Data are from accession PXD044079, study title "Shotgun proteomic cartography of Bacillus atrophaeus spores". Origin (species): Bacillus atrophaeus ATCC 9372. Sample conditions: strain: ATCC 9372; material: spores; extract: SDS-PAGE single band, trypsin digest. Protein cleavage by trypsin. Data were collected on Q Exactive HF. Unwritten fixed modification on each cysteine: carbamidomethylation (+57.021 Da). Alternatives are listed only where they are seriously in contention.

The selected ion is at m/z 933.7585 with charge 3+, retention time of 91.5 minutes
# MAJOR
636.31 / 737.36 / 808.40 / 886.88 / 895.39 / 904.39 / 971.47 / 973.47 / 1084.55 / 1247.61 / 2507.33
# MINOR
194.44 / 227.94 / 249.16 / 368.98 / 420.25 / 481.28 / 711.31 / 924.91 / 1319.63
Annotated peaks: 420.25 y4 | 636.31 y6 | 737.36 y7 | 808.40 y8 | 971.47 y9 | 1084.55 y10 | 1247.61 y11 | 481.28 b4-H2O
Possible peptides:
  EKQISCDFTEQDAYIYATSESSVK (0.90)
Modifications: only the fixed ones | Precursor mass error: -2.0 ppm | Share of listed intensity explained: 60% | Bond coverage: 7 of 23 | Source protein: Rieske [2Fe-2S] oxygenase (BATR1942_02845, A0ABM5LUR7) | Measured neutral mass: 2798.254 Da